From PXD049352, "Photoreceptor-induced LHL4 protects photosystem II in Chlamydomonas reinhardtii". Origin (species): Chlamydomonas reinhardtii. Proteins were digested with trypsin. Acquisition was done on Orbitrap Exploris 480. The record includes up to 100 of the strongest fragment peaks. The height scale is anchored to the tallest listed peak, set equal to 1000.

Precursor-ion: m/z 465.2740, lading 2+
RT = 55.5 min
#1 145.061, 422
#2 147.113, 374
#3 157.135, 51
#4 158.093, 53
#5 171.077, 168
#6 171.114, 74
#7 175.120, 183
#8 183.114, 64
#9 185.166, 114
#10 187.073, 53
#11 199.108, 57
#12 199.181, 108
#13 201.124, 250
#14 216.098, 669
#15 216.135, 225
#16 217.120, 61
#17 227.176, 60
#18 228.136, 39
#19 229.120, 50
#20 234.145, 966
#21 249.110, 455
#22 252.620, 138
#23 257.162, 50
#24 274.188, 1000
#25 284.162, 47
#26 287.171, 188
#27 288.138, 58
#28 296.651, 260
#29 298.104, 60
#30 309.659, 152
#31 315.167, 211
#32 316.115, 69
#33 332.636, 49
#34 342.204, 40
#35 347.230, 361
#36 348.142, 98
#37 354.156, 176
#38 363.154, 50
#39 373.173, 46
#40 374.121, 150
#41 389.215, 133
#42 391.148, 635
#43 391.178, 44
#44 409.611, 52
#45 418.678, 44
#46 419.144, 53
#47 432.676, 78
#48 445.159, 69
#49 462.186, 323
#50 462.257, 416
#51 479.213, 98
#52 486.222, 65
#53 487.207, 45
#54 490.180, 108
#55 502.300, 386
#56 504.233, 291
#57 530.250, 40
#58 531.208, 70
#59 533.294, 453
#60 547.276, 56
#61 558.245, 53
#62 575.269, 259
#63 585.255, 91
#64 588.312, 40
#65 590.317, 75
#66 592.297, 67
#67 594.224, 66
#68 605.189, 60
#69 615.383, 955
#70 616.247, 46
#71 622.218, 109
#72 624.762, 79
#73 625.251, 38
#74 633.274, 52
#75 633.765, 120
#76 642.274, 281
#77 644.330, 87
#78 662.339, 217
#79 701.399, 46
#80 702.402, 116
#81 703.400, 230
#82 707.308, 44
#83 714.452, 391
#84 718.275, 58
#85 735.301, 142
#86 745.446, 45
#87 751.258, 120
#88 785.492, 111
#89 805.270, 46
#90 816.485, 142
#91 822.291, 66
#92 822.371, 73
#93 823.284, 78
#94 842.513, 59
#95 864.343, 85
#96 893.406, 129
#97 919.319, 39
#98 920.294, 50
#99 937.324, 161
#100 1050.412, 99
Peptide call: SGAVLLDVR 0.99
Mods: none
Formula: C40H72N12O13
Error: -0.8 ppm
From protein: Rhodanese domain-containing protein (CHLRE_01g003550v5, A0A2K3E4W2)
Position in protein: 613-621
Taxon: Chlamydomonas reinhardtii
Measured neutral mass: 928.533 Da
Order not shown by the fragments: none
Fragment assignments:
b2	145.061
y1-NH3	158.093
y1	175.120
b3	216.098
GAV internal	228.136
y2-NH3	257.162
y2	274.188
a4	287.171
b4	315.167
LLD internal	342.204
y3	389.215
y4	502.300
y5	615.383
y6	714.452
y7	785.492
y8	842.513